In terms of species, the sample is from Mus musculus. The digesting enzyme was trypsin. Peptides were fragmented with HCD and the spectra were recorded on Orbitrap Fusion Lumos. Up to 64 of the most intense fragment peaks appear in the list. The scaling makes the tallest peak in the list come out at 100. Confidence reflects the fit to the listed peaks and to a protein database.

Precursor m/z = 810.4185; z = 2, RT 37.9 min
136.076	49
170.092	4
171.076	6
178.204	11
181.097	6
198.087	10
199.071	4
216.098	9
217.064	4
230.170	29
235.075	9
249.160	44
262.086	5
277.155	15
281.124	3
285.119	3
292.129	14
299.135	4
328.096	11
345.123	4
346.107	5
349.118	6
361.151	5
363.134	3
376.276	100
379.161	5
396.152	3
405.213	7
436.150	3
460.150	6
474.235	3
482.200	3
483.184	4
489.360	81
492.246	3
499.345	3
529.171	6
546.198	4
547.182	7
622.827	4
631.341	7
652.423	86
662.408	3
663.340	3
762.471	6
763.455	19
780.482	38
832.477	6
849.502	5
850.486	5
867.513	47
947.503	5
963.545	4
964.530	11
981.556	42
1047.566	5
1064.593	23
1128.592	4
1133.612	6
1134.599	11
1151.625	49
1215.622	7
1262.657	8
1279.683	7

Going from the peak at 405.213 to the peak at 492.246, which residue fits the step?
Difference 87.033, in line with serine (S) (residue mass 87.032).

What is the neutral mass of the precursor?
Subtract 1.00728 from the m/z and multiply the result by 2: 1618.822 Da.

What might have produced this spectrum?
LYQSM[Oxidation]NSQYLK[TMT6plex]
Certainty: 0.99

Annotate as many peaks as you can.
136.076 immonium Y; 198.087 internal QS-H2O; 216.098 internal QS; 217.064 internal SM[Oxidation]-H2O; 230.170 tag ion; 235.075 internal SM[Oxidation]; 249.160 a_2; 262.086 internal M[Oxidation]N; 277.155 b_2; 292.129 internal YQ; 345.123 internal QSM[Oxidation]-H2O; 349.118 internal SM[Oxidation]N; 361.151 internal YQS-H2O; 363.134 internal QSM[Oxidation]; 376.276 y_1; 379.161 internal YQS; 405.213 b_3; 436.150 internal SM[Oxidation]NS; 474.235 b_4-H2O; 489.360 y_2; 492.246 b_4; 652.423 y_3; 663.340 y_9-H2O^2+; 762.471 y_4-H2O; 763.455 y_4-NH3; 780.482 y_4; 849.502 y_5-H2O; 850.486 y_5-NH3; 867.513 y_5; 963.545 y_6-H2O; 964.530 y_6-NH3; 981.556 y_6; 1064.593 y_7-CH4SO; 1128.592 y_7; 1151.625 y_8-CH4SO; 1215.622 y_8; 1279.683 y_9-CH4SO

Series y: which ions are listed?
y1, y2, y3, y4, y5, y6, y7 and y8.

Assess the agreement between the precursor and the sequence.
Expected m/z 810.4187; deviation -0.2 ppm.

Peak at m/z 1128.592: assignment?
m/z 1128.592, ion y_7, the last 7 residues (MNSQYLK), charge 1+.